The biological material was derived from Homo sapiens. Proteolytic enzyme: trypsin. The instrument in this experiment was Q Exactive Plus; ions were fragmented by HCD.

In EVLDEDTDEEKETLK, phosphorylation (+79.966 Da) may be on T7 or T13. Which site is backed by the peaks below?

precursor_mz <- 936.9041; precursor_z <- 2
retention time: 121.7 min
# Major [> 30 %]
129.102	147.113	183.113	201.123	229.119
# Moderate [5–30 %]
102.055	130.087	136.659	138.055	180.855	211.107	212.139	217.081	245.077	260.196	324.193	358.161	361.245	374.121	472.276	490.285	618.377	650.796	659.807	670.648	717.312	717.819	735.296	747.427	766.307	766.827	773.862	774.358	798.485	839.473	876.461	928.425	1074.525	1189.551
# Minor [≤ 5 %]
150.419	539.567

T7 bears the modification, and the peptide is EVLDEDT(ph)DEEKETLK. Evidence: y(3) at 361.245, y(5) at 618.377 and y(7) at 876.461. Fits T7. Does not fit T13.

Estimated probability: 99%
Labelled peaks: 201.123 -> a(2), 229.119 -> b(2), 129.102 -> y(1)-18, 147.113 -> y(1), 130.087 -> y(1)-17, 211.107 -> b(2)-18, 102.055 -> a(1), 245.077 -> internal-DE, 876.461 -> y(7), 659.807 -> y(11)-98^2, 1074.525 -> y(9)-98, 774.358 -> y(13)-98^2 iso1, 773.862 -> y(13)-98^2, 717.819 -> y(12)-98^2 iso1, 361.245 -> y(3), 1189.551 -> y(10)-98, 324.193 -> b(3)-18, 618.377 -> y(5), 747.427 -> y(6), 374.121 -> internal-DEE, 490.285 -> y(4), 260.196 -> y(2), 717.312 -> y(12)-98^2, 766.307 -> y(12)^2, 217.081 -> internal-DE-28, 358.161 -> internal-LDE, 472.276 -> y(4)-18